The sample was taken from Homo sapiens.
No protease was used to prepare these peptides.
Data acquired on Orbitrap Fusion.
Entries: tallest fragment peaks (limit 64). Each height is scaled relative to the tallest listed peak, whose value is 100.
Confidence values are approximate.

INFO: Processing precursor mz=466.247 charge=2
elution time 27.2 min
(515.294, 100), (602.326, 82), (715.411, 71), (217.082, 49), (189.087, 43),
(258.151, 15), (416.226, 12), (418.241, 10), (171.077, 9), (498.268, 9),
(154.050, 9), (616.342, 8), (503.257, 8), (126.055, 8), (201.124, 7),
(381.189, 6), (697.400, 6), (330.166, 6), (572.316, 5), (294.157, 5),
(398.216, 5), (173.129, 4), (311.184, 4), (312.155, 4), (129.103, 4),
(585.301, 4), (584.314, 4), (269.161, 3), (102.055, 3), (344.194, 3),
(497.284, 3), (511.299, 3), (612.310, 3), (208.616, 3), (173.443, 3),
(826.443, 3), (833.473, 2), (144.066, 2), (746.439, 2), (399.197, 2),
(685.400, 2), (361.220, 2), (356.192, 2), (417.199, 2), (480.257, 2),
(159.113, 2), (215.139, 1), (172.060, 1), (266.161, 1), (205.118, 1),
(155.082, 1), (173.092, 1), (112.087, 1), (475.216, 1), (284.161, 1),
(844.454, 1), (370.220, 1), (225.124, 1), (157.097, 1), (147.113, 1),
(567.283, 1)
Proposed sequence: SELSPGRSV 99%
Modified residues: none
Molecular formula: C38H66N12O15
Share of listed intensity explained: 79%
Backbone bonds with an ion: 7 of 8
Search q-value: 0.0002
Protein match: FAD synthase (FLAD1, Q8NFF5)
Location: 103-111
Order taken from the database: S8-V9
Annotated peaks: 205.12 [y2+], 361.22 [y3+], 418.24 [y4+], 515.29 [y5+], 258.15 [y5++], 602.33 [y6+], 715.41 [y7+], 844.45 [y8+], 217.08 [b2+], 330.17 [b3+], 417.20 [b4+], 344.19 [y3-NH3+], 497.28 [y5-H2O+], 498.27 [y5-NH3+], 584.31 [y6-H2O+], 585.30 [y6-NH3+], 697.40 [y7-H2O+], 826.44 [y8-H2O+], 312.16 [b3-H2O+], 399.20 [b8-NH3++], 189.09 [a2+], 155.08 [internal PG], 173.13 [internal LS-CO], 201.12 [internal LS], 311.18 [internal PGR], 398.22 [internal SPGR], 102.06 [E immonium], 112.09 [R-NH3 immonium]